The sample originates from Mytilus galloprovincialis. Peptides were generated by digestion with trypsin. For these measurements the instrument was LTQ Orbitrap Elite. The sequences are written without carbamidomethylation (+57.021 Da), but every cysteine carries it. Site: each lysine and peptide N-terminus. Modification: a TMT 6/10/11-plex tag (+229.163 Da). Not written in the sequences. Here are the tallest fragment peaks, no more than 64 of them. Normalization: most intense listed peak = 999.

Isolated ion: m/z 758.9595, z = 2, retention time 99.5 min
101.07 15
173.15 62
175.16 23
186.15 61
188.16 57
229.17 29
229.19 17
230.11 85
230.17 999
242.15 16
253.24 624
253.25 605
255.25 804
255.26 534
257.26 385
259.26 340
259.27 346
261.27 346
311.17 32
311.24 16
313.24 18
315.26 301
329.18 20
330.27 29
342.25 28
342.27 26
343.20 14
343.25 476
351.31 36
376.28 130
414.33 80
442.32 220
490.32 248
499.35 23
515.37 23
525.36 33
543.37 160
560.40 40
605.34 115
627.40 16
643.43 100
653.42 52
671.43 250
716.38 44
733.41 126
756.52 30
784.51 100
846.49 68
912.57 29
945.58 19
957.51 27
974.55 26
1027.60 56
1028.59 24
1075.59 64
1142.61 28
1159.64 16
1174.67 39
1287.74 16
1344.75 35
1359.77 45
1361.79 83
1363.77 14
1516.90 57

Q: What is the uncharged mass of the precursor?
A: Neutral mass = 2 × (m/z − 1.00728) = 1515.904 Da.

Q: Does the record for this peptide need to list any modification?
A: No, there is none to report.

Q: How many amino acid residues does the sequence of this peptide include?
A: Length: 9 residues.

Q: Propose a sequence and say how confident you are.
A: LVTQIQDNK, 0.99

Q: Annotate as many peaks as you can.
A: 101.07 imm Q | 230.17 cleaved tag | 311.17 int. VTQ-H2O | 315.26 a1+ | 329.18 int. VTQ | 343.20 int. TQI | 343.25 b1+ | 376.28 y1+ | 414.33 a2+ | 442.32 b2+ | 490.32 y2+ | 515.37 a3+ | 525.36 b3-H2O+ | 543.37 b3+ | 605.34 y3+ | 643.43 a4+ | 653.42 b4-H2O+ | 671.43 b4+ | 716.38 y4-NH3+ | 733.41 y4+ | 756.52 a5+ | 784.51 b5+ | 846.49 y5+ | 912.57 b6+ | 957.51 y6-NH3+ | 974.55 y6+ | 1027.60 b7+ | 1075.59 y7+ | 1174.67 y8+ | 1516.90 parent+

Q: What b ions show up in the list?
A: b1, b2, b3, b4, b5, b6 and b7.

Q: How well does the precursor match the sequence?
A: Taking 758.9586 as the calculated m/z, the error equals +1.2 ppm.